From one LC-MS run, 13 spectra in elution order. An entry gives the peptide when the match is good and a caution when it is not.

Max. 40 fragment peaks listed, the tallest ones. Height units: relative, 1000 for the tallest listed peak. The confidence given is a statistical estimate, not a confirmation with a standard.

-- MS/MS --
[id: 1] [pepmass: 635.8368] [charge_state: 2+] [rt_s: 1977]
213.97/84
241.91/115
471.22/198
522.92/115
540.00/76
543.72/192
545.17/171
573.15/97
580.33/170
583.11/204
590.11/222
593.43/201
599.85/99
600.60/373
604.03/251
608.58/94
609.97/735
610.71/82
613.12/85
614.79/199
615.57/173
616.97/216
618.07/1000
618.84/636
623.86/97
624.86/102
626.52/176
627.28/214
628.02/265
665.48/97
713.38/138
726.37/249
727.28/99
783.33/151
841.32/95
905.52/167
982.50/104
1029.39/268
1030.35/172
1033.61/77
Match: [+57.0215]-ALSTDPASPNLK - speculative
Identified fragments:
471.22 → y(4)
726.37 → y(7)
841.32 → y(8)
1029.39 → y(10)
545.17 → b(5)
713.38 → b(7)
727.28 → y(7) isotope
1030.35 → y(10) isotope

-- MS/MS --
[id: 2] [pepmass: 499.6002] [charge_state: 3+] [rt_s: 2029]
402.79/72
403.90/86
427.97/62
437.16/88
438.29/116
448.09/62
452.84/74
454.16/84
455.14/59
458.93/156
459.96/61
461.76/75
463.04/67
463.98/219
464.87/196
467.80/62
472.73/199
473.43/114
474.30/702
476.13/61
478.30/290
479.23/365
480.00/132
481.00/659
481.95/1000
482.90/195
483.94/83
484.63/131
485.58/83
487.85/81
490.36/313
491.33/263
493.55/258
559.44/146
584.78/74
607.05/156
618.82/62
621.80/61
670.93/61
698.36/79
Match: [+57.0215]-VKEVSAQWDHLK - speculative or VKEVSAQWDH[+57.0215]LK - speculative
The doubt is over which residue is modified.
Identified fragments (top candidate):
698.36 → y(5)
607.05 → y(10)(2+)
670.93 → y(11)(2+)

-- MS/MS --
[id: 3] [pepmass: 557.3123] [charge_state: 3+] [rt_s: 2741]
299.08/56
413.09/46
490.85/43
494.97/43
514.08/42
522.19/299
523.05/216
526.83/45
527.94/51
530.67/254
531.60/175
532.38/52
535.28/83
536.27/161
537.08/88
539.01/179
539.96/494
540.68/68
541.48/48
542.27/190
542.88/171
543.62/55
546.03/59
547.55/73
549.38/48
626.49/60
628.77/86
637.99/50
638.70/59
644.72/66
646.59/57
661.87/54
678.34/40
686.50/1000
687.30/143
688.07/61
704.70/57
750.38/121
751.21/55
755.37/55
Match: [+57.0215]-LKDVLLQVEDERR - speculative
Identified fragments:
628.77 → y(10)(2+)
686.50 → y(11)(2+)
750.38 → y(12)(2+)
626.49 → b(5)

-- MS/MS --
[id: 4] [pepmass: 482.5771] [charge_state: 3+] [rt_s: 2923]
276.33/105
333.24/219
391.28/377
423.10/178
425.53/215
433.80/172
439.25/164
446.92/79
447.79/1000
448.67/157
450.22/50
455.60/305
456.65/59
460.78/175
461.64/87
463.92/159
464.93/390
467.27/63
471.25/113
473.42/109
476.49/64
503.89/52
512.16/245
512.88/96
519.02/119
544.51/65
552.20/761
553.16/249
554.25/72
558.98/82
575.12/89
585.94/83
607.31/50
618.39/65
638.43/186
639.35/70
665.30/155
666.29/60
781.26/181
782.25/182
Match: [+57.0215]-KGNFNYIEFTR - tentative or K[+57.0215]GNFNYIEFTR - speculative
The doubt is over which residue is modified.
Identified fragments (top candidate):
423.10 → y(3)
552.20 → y(4)
665.30 → y(5)
333.24 → y(5)(2+)
781.26 → b(6)
391.28 → b(6)(2+)
447.79 → b(7)(2+)
512.16 → b(8)(2+)
585.94 → b(9)(2+)
476.49 → p-H2O(3+)
553.16 → y(4) isotope
666.29 → y(5) isotope

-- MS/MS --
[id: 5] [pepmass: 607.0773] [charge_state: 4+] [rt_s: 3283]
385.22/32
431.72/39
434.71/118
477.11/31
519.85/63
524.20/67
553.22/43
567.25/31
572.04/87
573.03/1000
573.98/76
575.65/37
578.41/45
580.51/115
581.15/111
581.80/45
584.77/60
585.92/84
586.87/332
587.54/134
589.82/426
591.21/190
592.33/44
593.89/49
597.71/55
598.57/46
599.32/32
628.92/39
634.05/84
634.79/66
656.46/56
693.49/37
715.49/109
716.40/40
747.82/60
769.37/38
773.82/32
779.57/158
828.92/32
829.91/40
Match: RELQELVQYPVEH[+57.0215]PDKFLK - speculative or RELQELVQYPVEHPDK[+57.0215]FLK - speculative or RELQELVQYPVE[+57.0215]HPDKFLK - speculative
The doubt is over which residue is modified.
Identified fragments (top candidate):
634.05 → y(10)(2+)
715.49 → y(11)(2+)
779.57 → y(12)(2+)
828.92 → y(13)(2+)
656.46 → b(5)
769.37 → b(6)
434.71 → b(7)(2+)
580.51 → b(9)(2+)
628.92 → b(10)(2+)

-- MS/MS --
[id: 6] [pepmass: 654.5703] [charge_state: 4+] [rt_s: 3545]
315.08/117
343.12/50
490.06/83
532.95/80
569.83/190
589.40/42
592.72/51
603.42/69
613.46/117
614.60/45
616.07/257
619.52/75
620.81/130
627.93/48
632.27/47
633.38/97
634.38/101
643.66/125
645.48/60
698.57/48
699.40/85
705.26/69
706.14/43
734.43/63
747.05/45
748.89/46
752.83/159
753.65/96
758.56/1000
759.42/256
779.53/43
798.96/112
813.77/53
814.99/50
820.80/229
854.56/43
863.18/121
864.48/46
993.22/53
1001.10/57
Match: [+57.0215]-VWC[+57.0215]QFLQEGC[+57.0215]HPLVTSAVDRR - fair
Identified fragments:
734.43 → y(13)(2+)
490.06 → y(13)(3+)
798.96 → y(14)(2+)
532.95 → y(14)(3+)
863.18 → y(15)(2+)
993.22 → y(17)(2+)
758.56 → y(19)(3+)
820.80 → y(20)(3+)
343.12 → b(2)
315.08 → a(2)

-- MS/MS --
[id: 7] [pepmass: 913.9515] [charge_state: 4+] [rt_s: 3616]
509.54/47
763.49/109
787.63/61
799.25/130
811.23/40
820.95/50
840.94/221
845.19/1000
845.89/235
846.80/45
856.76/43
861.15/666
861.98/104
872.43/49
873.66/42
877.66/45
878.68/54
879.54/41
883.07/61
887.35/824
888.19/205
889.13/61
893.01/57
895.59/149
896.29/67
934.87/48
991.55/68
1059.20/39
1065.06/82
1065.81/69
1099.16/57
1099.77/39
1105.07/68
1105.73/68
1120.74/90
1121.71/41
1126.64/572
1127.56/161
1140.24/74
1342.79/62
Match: YLPSPAKPDPNLYNTLDLN[+0.9840]GGKGGPGDEDDPLRR - fair
Identified fragments:
763.49 → y(15)(2+)
820.95 → y(16)(2+)
877.66 → y(17)(2+)
934.87 → y(18)(2+)
991.55 → y(19)(2+)
1099.16 → y(21)(2+)
1342.79 → y(25)(2+)
895.59 → y(25)(3+)
1126.64 → y(32)(3+)
893.01 → b(16)(2+)
861.15 → b(25)(3+)

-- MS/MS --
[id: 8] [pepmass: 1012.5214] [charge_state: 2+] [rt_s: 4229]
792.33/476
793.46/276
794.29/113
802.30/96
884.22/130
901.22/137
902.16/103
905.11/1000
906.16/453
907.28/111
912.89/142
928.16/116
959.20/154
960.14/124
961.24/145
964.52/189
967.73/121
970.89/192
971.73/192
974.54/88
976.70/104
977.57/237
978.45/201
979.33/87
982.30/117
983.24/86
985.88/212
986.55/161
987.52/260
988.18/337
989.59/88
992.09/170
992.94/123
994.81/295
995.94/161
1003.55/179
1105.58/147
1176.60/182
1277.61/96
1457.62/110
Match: [+57.0215]-SAPDFTATAVVDGAFKEIK - speculative
Identified fragments:
792.33 → y(7)
1105.58 → y(10)
1176.60 → y(11)
1277.61 → y(12)
905.11 → y(17)(2+)
1003.55 → p-H2O(2+)
793.46 → y(7) isotope

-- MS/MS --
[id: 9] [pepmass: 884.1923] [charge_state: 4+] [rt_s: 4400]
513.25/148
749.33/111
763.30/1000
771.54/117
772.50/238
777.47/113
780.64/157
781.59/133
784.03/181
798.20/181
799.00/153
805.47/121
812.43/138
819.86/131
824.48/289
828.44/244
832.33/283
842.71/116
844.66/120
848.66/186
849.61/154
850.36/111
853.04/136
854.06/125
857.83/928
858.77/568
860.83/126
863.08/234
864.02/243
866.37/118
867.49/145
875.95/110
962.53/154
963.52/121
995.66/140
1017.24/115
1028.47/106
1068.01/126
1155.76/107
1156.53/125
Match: IGFGAFVDKPVSPYMYISPPQAIKNPC[+57.0215]YNMK selected as M+1 - tentative
Identified fragments:
812.43 → y(6)
824.48 → y(14)(2+)
962.53 → y(16)(2+)
1028.47 → y(17)(2+)
805.47 → b(15)(2+)

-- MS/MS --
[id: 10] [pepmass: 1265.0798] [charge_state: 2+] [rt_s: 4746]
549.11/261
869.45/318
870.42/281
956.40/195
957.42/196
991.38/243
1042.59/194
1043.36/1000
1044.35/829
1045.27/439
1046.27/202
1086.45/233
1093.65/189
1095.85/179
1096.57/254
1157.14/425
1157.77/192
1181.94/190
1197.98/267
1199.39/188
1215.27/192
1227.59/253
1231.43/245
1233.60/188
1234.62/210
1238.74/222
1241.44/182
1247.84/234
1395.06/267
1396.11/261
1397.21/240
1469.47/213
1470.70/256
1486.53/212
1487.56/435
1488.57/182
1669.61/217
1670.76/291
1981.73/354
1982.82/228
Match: [+57.0215]-YNLTPTIFFC[+57.0215]ATPPDDGNLC[+57.0215]R - speculative
Identified fragments:
1043.36 → y(9)
1215.27 → y(11)
1669.61 → y(14)
991.38 → y(17)(2+)
549.11 → b(4)
1486.53 → b(12)
1469.47 → b(12)-NH3
1044.35 → y(9) isotope

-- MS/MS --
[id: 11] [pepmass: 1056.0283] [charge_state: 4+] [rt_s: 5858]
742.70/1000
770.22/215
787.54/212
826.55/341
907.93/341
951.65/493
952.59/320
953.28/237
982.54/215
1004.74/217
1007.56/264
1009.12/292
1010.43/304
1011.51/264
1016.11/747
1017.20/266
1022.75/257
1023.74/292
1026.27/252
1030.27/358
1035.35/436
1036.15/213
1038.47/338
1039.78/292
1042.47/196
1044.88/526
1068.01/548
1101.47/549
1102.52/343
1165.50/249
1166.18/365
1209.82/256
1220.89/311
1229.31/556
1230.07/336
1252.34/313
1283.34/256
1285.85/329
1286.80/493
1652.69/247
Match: QNLLQAAGNVGQASGELLQQIGESDTDPH[+57.0215]FQDVLMQLAK - speculative or QNLLQAAGNVGQASGELLQQIGESDTDPHFQDVLM[+57.0215]QLAK - speculative or QNLLQAAGNVGQASGELLQQIGESDTDPHFQD[+57.0215]VLMQLAK - speculative
The doubt is over which residue is modified.
Identified fragments (top candidate):
907.93 → y(15)(2+)
951.65 → y(16)(2+)
1016.11 → y(17)(2+)
1101.47 → y(19)(2+)
1165.50 → y(20)(2+)
1229.31 → y(21)(2+)
1285.85 → y(22)(2+)
1068.01 → b(21)(2+)
1652.69 → b(31)(2+)

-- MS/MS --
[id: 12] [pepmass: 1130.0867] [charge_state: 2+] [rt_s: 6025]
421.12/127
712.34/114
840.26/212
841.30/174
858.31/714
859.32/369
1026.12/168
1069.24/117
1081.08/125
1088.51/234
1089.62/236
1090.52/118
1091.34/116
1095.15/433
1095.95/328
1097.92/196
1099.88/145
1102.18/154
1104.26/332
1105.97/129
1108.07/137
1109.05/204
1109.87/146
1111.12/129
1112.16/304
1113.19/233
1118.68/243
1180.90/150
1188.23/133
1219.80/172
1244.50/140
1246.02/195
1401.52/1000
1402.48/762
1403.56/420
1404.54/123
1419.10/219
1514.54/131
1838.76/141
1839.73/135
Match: no confident match

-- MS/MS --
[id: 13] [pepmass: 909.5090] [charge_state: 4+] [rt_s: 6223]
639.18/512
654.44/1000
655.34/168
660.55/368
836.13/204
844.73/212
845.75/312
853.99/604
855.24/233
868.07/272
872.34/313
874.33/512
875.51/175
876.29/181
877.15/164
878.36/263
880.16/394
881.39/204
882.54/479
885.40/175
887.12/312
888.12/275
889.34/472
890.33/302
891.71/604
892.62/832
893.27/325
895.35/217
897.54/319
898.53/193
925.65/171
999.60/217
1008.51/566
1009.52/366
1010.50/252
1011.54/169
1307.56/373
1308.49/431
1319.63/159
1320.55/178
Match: LLPMAIQIQPPNPSSPAPTLFLPSDPPLAWLLAK selected as M+1 - tentative
Identified fragments:
1307.56 → y(12)
654.44 → y(12)(2+)
639.18 → b(6)
878.36 → b(17)(2+)
1008.51 → y(9) or b(9)

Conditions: Protease: trypsin. The spectra were recorded with CID fragmentation. Expect fragment mass errors of up to 0.5 m/z.